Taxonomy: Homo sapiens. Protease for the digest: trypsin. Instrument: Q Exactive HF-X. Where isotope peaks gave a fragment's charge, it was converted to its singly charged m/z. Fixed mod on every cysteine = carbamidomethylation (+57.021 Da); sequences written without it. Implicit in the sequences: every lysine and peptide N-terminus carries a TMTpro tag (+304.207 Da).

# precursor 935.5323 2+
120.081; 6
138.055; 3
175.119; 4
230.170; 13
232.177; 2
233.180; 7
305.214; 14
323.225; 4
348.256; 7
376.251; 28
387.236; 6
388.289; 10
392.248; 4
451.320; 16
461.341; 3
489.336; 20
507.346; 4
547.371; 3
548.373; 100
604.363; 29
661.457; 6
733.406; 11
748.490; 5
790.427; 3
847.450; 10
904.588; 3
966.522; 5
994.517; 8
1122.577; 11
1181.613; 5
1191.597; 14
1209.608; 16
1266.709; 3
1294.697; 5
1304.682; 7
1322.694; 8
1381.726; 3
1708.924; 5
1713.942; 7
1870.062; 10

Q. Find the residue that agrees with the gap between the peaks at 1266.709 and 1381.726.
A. The difference is 115.017, which corresponds to asparagine (N) with deamidation, residue mass 115.027.

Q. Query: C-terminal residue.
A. Lysine (K)

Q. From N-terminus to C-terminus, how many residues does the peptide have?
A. Residue count: 12.

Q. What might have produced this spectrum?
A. ALN[Deamidated]EGGFQSIPK
Assignment confidence: very strong, 99%

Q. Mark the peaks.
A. 548.37 is y2; 604.36 is b3; 376.25 is b1; 489.34 is b2; 1209.61 is b9; 451.32 is y1; 305.21 is cleaved tag; 1191.60 is b9-H2O; 733.41 is b4; 1122.58 is b8; 847.45 is b6; 1870.06 is precursor; 994.52 is b7; 1322.69 is b10; 1304.68 is b10-H2O; 348.26 is a1; 120.08 is imm. F; 661.46 is y3; 748.49 is y4; 1294.70 is a10; 1181.61 is a9; 966.52 is a7; 461.34 is a2; 790.43 is b5; 1266.71 is y9; 1381.73 is y10

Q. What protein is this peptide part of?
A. Electron transfer flavoprotein-ubiquinone oxidoreductase, mitochondrial (ETFDH, Q16134), residues 365 to 376.

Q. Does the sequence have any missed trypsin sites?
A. No, none.